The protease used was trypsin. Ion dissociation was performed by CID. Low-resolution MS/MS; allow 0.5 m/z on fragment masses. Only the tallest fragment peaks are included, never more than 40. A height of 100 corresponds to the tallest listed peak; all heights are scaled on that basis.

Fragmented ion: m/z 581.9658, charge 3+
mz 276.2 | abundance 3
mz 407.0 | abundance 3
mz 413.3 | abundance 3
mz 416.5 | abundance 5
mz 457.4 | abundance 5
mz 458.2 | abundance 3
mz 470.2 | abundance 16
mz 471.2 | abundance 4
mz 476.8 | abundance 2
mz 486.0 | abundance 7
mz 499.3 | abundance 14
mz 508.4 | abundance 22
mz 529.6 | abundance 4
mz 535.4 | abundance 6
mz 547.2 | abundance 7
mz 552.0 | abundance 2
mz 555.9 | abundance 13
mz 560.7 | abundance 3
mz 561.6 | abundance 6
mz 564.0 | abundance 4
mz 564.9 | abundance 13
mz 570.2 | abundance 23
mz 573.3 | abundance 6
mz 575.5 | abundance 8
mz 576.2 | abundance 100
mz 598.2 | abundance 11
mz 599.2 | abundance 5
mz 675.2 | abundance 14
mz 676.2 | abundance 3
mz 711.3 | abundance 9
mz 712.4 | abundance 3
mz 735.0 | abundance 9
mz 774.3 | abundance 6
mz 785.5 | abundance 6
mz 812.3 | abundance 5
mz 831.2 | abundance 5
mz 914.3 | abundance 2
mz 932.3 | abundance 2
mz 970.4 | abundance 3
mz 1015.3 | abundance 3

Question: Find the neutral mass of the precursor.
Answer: Multiplying (m/z − 1.00728) by 3 gives a neutral mass of 1742.876 Da.

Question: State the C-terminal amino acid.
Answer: Arginine, i.e. R.

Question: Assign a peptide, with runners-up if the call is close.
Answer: (+229.16)-DGSGEVGTTLQGHTR 99%

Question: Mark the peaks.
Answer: 276.2 y2; 470.2 y4; 508.4 b9-H2O++; 535.4 y10++; 564.9 b10-H2O++; 576.2 prec-H2O+++; 598.2 y5; 599.2 y5 isotope; 675.2 b5; 676.2 b5 isotope; 711.3 y6; 712.4 y6 isotope; 735.0 b13++; 774.3 b6; 785.5 b14++; 812.3 y7; 831.2 b7; 932.3 b8; 970.4 y9; 1015.3 b9-H2O

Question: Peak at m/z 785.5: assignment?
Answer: Assignment for m/z 785.5: b14++, i.e. the first 14 residues (DGSGEVGTTLQGHT), charge 2+.

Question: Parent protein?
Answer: GATOR2 complex protein WDR59 (Wdr59, Q8C0M0), residues 92 to 106.

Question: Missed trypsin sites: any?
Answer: None present.